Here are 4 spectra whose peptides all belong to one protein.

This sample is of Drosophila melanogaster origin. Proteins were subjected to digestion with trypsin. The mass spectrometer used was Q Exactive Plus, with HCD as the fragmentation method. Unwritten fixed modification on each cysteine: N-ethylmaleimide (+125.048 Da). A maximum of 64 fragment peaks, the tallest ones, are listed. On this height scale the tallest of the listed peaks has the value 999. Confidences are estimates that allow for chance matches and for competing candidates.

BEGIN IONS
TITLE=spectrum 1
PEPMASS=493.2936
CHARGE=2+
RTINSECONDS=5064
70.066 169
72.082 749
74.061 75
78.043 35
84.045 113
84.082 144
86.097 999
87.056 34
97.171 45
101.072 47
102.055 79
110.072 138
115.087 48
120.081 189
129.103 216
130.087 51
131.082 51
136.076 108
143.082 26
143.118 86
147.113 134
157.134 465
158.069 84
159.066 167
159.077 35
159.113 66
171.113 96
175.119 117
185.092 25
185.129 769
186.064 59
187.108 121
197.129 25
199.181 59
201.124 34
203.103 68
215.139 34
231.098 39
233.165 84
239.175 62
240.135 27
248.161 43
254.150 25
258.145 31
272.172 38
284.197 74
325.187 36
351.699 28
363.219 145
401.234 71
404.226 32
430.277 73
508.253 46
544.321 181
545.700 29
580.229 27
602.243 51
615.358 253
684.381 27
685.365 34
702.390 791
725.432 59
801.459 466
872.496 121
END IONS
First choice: LAVSANGVVR 0.99
Annotation: 86.097 is immonium L/I, 702.390 is y7, 185.129 is b2, 72.082 is immonium V, 801.459 is y8, 157.134 is a2, 615.358 is y6, 544.321 is y5, 872.496 is y9, 187.108 is int VS, 175.119 is y1, 171.113 is int AV, 143.118 is int AV-CO, 284.197 is b3, 430.277 is y4, 401.234 is y8++, 159.113 is int VS-CO, 131.082 is int SA-CO, 159.077 is int SA, 87.056 is immonium N, 685.365 is y7-NH3, 258.145 is int AVS, 351.699 is y7++, 684.381 is y7-H2O, 240.135 is int AVS-H2O

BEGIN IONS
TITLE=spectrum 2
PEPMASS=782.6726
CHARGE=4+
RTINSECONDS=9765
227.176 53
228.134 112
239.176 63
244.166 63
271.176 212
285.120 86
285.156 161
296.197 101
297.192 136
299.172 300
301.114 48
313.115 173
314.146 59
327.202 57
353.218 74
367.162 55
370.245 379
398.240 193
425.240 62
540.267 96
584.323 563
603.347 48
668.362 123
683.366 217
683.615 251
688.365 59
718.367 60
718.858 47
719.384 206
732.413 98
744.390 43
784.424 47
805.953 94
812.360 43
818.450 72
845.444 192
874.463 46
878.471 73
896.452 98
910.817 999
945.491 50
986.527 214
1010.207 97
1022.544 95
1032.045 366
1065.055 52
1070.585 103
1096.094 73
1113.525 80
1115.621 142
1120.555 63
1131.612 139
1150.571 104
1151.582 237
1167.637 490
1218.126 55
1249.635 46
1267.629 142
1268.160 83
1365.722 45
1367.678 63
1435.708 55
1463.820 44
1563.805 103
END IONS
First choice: VAGGLPVVEDKPPEEFPAKPPVGVDQLTNK 0.99
Annotation: 910.817 is y25+++, 584.323 is y11++, 1167.637 is y11, 370.245 is a5, 1032.045 is y19++, 299.172 is int AGGL, 986.527 is y28+++, 398.240 is b5, 845.444 is y23+++, 285.156 is b4, 297.192 is int PAK, 668.362 is int PVVEDK, 228.134 is b3, 1070.585 is y10, 296.197 is int PVV, 732.413 is y14++, 1010.207 is y29+++, 540.267 is int PVVED, 805.953 is y15++, 353.218 is int PVGV, 878.471 is y24+++, 1096.094 is y20++, 425.240 is int PVVE, 718.367 is y6, 688.365 is y19+++, 1218.126 is y22++, 603.347 is y5, 874.463 is y8, 1365.722 is y25++, 1463.820 is y14

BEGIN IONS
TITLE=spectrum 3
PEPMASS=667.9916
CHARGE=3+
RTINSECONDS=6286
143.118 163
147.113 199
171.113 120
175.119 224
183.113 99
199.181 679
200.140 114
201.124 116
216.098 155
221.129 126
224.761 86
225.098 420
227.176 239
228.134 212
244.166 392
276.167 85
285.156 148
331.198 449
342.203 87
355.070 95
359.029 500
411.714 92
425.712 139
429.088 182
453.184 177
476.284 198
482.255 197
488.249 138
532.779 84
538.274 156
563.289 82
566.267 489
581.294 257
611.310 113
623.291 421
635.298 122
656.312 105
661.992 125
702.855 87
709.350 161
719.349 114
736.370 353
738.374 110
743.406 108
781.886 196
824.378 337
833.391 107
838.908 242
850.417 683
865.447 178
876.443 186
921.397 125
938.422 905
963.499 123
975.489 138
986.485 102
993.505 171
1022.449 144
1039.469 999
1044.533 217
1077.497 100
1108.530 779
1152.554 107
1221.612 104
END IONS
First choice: SHNNIGLNLTNDQSYSPK 0.99
Annotation: 1039.469 is y9, 938.422 is y8, 850.417 is b8, 566.267 is b5, 331.198 is y3, 623.291 is b6, 225.098 is b2, 244.166 is y2, 736.370 is b7, 824.378 is y7, 581.294 is y5, 228.134 is int NI, 147.113 is y1, 482.255 is b9++, 453.184 is b4, 143.118 is int IG-CO, 709.350 is y6, 538.274 is a5, 216.098 is int TN, 285.156 is int NIG, 1022.449 is y9-NH3, 425.712 is b8++, 661.992 is precursor-H2O+++, 921.397 is y8-NH3, 963.499 is b9, 171.113 is int IG, 200.140 is int NI-CO, 719.349 is b7-NH3, 833.391 is b8-NH3, 1152.554 is y10, 532.779 is b10++

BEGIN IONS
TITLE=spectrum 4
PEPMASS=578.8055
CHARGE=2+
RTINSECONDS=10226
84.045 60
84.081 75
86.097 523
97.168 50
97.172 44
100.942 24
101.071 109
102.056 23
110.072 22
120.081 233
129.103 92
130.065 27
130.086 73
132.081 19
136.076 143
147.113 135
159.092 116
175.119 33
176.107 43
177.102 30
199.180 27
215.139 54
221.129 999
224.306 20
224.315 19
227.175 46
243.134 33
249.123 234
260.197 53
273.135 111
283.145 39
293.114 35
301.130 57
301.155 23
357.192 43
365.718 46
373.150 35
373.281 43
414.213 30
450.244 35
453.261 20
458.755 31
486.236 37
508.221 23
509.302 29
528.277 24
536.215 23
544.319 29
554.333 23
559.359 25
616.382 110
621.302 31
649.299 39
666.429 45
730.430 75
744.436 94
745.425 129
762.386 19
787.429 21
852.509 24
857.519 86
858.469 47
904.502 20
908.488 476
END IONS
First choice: TFYEGWLIK 0.99
Annotation: 221.129 is a2, 86.097 is immonium L/I, 908.488 is y7, 249.123 is b2, 120.081 is immonium F, 136.076 is immonium Y, 147.113 is y1, 745.425 is y6, 159.092 is immonium W, 616.382 is y5, 129.103 is y1-H2O, 84.081 is immonium K-NH3, 130.086 is y1-NH3, 84.045 is immonium E-H2O, 260.197 is y2, 227.175 is int LI, 357.192 is int GWL, 373.281 is y3, 486.236 is int EGWL, 373.150 is int EGW, 293.114 is int YE, 199.180 is int LI-CO, 559.359 is y4, 528.277 is y8++, 102.056 is immonium E, 536.215 is int YEGW

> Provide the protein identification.
Protein daughter of sevenless (dos, Q9VZZ9).

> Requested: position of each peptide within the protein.
TFYEGWLIK (4-12), LAVSANGVVR (270-279), SHNNIGLNLTNDQSYSPK (363-380), VAGGLPVVEDKPPEEFPAKPPVGVDQLTNK (650-679).

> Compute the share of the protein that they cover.
Of the 878 residues in the protein, the peptides cover 67, or 8%.